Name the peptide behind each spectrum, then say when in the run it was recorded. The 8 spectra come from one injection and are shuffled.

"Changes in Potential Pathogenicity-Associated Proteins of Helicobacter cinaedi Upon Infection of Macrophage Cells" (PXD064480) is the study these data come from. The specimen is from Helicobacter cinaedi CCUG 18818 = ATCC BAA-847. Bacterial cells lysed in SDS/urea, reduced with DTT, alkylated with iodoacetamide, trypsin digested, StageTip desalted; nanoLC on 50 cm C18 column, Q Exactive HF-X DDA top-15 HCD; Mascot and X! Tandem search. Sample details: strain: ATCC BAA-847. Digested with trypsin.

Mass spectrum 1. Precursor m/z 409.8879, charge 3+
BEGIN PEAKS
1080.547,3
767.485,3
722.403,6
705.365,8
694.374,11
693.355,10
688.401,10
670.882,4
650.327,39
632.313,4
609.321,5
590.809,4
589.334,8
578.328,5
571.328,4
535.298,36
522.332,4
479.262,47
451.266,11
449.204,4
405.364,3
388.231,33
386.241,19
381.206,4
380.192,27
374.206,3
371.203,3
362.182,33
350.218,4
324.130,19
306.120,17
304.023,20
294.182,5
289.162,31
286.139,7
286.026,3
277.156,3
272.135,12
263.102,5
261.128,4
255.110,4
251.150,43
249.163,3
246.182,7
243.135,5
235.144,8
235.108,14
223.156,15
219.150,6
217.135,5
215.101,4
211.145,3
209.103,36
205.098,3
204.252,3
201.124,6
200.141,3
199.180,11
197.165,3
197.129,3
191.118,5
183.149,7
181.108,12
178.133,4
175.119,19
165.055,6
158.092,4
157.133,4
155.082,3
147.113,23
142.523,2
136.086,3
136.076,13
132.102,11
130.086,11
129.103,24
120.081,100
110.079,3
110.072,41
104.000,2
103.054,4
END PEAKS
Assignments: 175.119 y1, 289.162 y2, 388.231 y3, 535.298 y4, 650.327 y5, 251.150 b2, 380.192 b3, 479.262 b4, 578.328 b5, 693.355 b6, 158.092 y1-NH3, 272.135 y2-NH3, 371.203 y3-NH3, 632.313 y5-H2O, 362.182 b3-H2O, 223.156 a2, 451.266 a4, 215.101 int. VD, 235.108 int. DF-CO, 243.135 int. LE, 263.102 int. DF, 110.072 Imm-H, 120.081 Imm-F
Call: HLEVVDFVNR 99%
tR = 77.5 min

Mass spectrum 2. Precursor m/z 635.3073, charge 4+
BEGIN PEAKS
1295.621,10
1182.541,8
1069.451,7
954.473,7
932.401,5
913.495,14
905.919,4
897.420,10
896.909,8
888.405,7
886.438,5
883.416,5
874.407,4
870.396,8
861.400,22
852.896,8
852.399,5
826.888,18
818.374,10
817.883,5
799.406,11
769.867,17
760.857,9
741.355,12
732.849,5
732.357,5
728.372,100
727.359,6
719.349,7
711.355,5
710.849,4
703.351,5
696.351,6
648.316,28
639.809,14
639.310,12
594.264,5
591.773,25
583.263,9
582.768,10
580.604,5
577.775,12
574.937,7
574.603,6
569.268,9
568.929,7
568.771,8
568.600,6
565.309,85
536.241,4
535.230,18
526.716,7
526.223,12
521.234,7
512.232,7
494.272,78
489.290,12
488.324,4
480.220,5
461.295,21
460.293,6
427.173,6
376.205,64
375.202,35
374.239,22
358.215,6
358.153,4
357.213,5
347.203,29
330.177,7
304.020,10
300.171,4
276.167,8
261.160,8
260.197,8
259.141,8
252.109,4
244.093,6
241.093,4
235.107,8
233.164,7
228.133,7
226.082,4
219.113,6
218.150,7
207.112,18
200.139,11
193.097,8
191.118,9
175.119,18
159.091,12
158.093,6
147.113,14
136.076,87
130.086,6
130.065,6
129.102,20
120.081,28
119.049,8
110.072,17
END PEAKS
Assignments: 175.119 y1, 276.167 y2, 347.203 y3, 494.272 y4, 565.309 y5, 728.372 y6, 799.406 y7, 886.438 y8, 244.093 b2, 480.220 b4, 594.264 b5, 932.401 b8, 1069.451 b9, 535.230 b9 2+, 1182.541 b10, 591.773 b10 2+, 1295.621 b11, 648.316 b11 2+, 741.355 b12 2+, 769.867 b13 2+, 826.888 b14 2+, 870.396 b15 2+, 580.604 b15 3+, 905.919 b16 2+, 158.093 y1-NH3, 259.141 y2-NH3, 330.177 y3-NH3, 226.082 b2-H2O, 526.223 b9-H2O 2+, 526.716 b9-NH3 2+, 582.768 b10-H2O 2+, 583.263 b10-NH3 2+, 639.310 b11-H2O 2+, 639.809 b11-NH3 2+, 732.357 b12-H2O 2+, 732.849 b12-NH3 2+, 760.857 b13-H2O 2+, 817.883 b14-H2O 2+, 818.374 b14-NH3 2+, 861.400 b15-H2O 2+, 896.909 b16-H2O 2+, 191.118 int. AF-CO, 207.112 int. AY-CO, 219.113 int. AF, 235.107 int. AY, 252.109 int. HN, 300.171 int. LW, 358.153 int. WGN, 110.072 Imm-H, 120.081 Imm-F, 136.076 Imm-Y, 159.091 Imm-W
Call: ENVHNSHNHLLWGNSAYAFATR 99%
tR = 73.0 min

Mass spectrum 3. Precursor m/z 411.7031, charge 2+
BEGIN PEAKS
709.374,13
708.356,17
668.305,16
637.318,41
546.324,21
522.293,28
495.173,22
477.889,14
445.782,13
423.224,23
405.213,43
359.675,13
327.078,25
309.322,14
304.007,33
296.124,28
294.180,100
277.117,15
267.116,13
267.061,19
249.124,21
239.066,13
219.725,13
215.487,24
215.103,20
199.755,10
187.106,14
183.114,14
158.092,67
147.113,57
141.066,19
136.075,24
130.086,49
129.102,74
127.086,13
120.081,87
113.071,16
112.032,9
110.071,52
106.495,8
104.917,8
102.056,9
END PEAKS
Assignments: 147.113 y1, 294.180 y2, 423.224 y3, 522.293 y4, 637.318 y5, 708.356 y6, 129.102 y1-H2O, 130.086 y1-NH3, 405.213 y3-H2O, 158.092 a2, 187.106 int. DV-CO, 215.103 int. DV, 249.124 int. EF-CO, 277.117 int. EF, 102.056 Imm-E, 120.081 Imm-F
Call: NADVEFK 99%
tR = 36.2 min

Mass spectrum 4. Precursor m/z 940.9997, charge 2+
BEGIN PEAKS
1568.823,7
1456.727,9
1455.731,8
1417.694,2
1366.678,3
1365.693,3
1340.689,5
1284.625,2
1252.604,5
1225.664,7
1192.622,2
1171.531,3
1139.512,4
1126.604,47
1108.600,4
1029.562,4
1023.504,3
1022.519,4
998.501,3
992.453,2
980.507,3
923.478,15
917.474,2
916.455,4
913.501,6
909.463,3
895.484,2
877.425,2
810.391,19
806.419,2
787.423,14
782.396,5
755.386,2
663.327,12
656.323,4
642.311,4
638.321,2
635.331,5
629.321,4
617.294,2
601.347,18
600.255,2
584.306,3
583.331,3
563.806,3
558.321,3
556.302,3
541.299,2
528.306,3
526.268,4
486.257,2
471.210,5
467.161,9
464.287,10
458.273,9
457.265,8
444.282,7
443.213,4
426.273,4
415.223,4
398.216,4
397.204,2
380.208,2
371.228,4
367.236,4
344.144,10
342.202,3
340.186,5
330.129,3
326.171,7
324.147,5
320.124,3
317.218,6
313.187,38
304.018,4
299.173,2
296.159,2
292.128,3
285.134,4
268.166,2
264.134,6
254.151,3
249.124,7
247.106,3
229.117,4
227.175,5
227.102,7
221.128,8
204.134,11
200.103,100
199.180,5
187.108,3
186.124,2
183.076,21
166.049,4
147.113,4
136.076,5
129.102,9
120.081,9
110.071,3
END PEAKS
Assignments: 147.113 y1, 204.134 y2, 317.218 y3, 464.287 y4, 601.347 y5, 787.423 y6, 1029.562 y8, 1126.604 y9, 563.806 y9 2+, 1225.664 y10, 1340.689 y11, 1455.731 y12, 1568.823 y13, 200.103 b2, 313.187 b3, 426.273 b4, 541.299 b5, 656.323 b6, 755.386 b7, 1417.694 b12, 129.102 y1-H2O, 186.124 y2-H2O, 187.108 y2-NH3, 1108.600 y9-H2O, 183.076 b2-NH3, 296.159 b3-NH3, 638.321 b6-H2O, 199.180 int. IL-CO, 227.175 int. IL, 229.117 int. LD, 285.134 int. HF, 324.147 int. WH, 330.129 int. DDV, 340.186 int. PLE, 342.202 int. ILD, 344.144 int. LDD, 398.216 int. HFI, 443.213 int. LDDV, 471.210 int. WHF, 526.268 int. PLEW, 600.255 int. EWHF, 663.327 int. PLEWH, 810.391 int. PLEWHF, 110.071 Imm-H, 120.081 Imm-F, 1456.727 y12 iso1
Call: AQILDDVPLEWHFIGK 99%
tR = 115.7 min

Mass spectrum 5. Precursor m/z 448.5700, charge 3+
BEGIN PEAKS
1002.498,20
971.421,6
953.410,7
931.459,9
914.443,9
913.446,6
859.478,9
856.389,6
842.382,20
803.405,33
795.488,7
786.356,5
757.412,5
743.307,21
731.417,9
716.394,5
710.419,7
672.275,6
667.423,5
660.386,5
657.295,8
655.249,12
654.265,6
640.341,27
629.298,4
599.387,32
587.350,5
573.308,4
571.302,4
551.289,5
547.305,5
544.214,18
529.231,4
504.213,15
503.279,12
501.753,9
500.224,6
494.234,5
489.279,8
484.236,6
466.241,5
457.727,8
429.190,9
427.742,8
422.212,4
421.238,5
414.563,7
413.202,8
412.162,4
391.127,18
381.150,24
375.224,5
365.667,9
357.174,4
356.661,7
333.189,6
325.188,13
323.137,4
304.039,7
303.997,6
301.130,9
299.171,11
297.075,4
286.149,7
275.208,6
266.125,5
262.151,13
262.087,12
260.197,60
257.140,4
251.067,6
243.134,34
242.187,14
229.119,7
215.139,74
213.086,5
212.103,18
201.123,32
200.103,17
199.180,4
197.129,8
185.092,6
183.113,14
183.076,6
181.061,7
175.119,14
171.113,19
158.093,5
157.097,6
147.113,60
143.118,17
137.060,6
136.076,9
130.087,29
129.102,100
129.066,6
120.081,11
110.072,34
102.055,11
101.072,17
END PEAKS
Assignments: 147.113 y1, 260.197 y2, 375.224 y3, 503.279 y4, 640.341 y5, 803.405 y6, 931.459 y7, 1002.498 y8, 501.753 y8 2+, 551.289 y9 2+, 243.134 b2, 129.102 y1-H2O, 130.087 y1-NH3, 242.187 y2-H2O, 913.446 y7-H2O, 914.443 y7-NH3, 457.727 y7-NH3 2+, 215.139 a2, 299.171 int. VAQ, 357.174 int. QDI, 381.150 int. HQD, 429.190 int. QYH, 494.234 int. HQDI, 500.224 int. AQYH, 544.214 int. YHQD, 101.072 Imm-Q, 102.055 Imm-E, 110.072 Imm-H, 136.076 Imm-Y
Call: LEVAQYHQDIK 99%
tR = 48.6 min

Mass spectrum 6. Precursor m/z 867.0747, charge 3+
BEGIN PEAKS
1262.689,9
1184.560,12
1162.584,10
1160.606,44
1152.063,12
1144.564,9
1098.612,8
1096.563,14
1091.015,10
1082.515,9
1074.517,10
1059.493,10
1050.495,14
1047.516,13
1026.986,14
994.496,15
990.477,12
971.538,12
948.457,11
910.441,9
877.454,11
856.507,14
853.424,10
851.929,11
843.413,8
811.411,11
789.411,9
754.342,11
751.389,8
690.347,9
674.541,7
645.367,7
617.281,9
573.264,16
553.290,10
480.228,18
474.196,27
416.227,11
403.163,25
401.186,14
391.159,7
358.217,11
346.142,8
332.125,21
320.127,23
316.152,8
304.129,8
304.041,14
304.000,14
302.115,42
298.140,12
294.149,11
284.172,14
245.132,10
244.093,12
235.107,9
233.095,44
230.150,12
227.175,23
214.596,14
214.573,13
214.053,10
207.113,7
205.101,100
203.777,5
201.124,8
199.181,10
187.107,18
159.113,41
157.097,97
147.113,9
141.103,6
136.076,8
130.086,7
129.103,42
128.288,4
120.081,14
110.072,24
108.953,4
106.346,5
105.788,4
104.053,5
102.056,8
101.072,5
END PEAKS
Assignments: 147.113 y1, 294.149 y2, 480.228 y3, 617.281 y4, 754.342 y5, 853.424 y6, 990.477 y7, 851.929 y14 2+, 1091.015 y18 2+, 233.095 b2, 320.127 b3, 129.103 y1-H2O, 130.086 y1-NH3, 230.150 y2-CH4SO, 416.227 y3-CH4SO, 553.290 y4-CH4SO, 690.347 y5-CH4SO, 789.411 y6-CH4SO, 843.413 y14-NH3 2+, 302.115 b3-H2O, 401.186 b4-H2O, 205.101 a2, 298.140 int. SVE-H2O, 316.152 int. SVE, 391.159 int. FDQ, 101.072 Imm-Q, 102.056 Imm-E, 104.053 Imm-M, 110.072 Imm-H, 120.081 Imm-F
Call: TMSVESFDQVDSIGLHVHHWM[Oxidation]K 99%
tR = 91.3 min

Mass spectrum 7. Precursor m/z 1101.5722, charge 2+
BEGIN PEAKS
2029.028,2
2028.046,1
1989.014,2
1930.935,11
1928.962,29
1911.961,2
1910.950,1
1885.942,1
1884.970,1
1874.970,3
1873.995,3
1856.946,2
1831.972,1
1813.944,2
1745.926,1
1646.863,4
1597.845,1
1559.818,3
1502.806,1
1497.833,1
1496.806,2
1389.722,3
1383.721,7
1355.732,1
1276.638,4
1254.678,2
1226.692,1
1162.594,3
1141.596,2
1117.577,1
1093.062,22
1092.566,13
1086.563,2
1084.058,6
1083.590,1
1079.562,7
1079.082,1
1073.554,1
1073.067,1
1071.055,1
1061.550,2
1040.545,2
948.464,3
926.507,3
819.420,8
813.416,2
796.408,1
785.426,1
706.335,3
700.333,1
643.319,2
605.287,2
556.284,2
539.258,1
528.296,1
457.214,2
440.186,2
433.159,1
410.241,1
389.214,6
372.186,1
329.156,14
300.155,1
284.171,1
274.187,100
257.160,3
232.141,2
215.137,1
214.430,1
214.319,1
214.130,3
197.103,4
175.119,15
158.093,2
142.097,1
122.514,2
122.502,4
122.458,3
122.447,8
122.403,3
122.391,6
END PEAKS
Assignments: 175.119 y1, 274.187 y2, 389.214 y3, 605.287 y5, 706.335 y6, 819.420 y7, 948.464 y8, 1061.550 y9, 1162.594 y10, 1276.638 y11, 1389.722 y12, 1502.806 y13, 1559.818 y14, 1646.863 y15, 1745.926 y16, 1873.995 y17, 1989.014 y18, 1073.067 y19 2+, 214.130 b2, 329.156 b3, 457.214 b4, 556.284 b5, 643.319 b6, 700.333 b7, 813.416 b8, 926.507 b9, 1040.545 b10, 1141.596 b11, 1254.678 b12, 1383.721 b13, 1496.806 b14, 1597.845 b15, 1813.944 b17, 1928.962 b18, 2028.046 b19, 158.093 y1-NH3, 257.160 y2-NH3, 372.186 y3-NH3, 1856.946 y17-NH3, 197.103 b2-NH3, 440.186 b4-NH3, 539.258 b5-NH3, 1910.950 b18-H2O, 785.426 a8, 1226.692 a12, 1355.732 a13, 1092.566 p-H2O 2+, 1093.062 p-NH3 2+, 215.137 int. TI, 433.159 int. TSED, 1911.961 b18-H2O iso1
Call: GRDQVSGLLNTIELTSEDVR 99%
tR = 112.4 min

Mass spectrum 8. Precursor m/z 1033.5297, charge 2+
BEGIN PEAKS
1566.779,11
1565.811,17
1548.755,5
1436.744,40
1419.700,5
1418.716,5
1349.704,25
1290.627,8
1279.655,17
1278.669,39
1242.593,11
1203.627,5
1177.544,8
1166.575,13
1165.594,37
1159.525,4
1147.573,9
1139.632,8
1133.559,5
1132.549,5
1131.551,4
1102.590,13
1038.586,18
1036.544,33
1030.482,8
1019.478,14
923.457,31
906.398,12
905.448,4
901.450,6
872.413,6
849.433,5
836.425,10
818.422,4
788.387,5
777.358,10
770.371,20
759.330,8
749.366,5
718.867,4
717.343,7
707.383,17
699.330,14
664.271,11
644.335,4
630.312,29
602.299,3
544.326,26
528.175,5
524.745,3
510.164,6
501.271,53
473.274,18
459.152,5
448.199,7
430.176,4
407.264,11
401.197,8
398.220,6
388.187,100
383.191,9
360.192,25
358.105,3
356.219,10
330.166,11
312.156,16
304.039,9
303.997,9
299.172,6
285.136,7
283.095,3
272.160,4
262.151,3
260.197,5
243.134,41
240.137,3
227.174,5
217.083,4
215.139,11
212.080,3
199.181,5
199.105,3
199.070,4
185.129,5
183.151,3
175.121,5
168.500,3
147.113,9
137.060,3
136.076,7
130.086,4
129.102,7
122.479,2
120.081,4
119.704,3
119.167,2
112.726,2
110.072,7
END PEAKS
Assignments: 147.113 y1, 260.197 y2, 407.264 y3, 544.326 y4, 707.383 y5, 836.425 y6, 923.457 y7, 1036.544 y8, 1165.594 y9, 1278.669 y10, 1349.704 y11, 1436.744 y12, 718.867 y12 2+, 1565.811 y13, 388.187 b3, 501.271 b4, 630.312 b5, 717.343 b6, 788.387 b7, 901.450 b8, 129.102 y1-H2O, 130.086 y1-NH3, 818.422 y6-H2O, 905.448 y7-H2O, 1147.573 y9-H2O, 1418.716 y12-H2O, 1419.700 y12-NH3, 1548.755 y13-NH3, 699.330 b6-H2O, 770.371 b7-H2O, 360.192 a3, 473.274 a4, 185.129 int. AL, 199.070 int. ES-H2O, 199.181 int. IL-CO, 215.139 int. LE-CO, 217.083 int. ES, 227.174 int. IL, 243.134 int. LE, 272.160 int. SAL, 285.136 int. HF, 312.156 int. LES-H2O, 330.166 int. LES, 356.219 int. ILE, 398.220 int. HFI, 448.199 int. YHF, 110.072 Imm-H, 120.081 Imm-F, 136.076 Imm-Y
Call: [Gln->pyro-Glu]-QYILESALELSEYHFIK 99%
tR = 126.1 min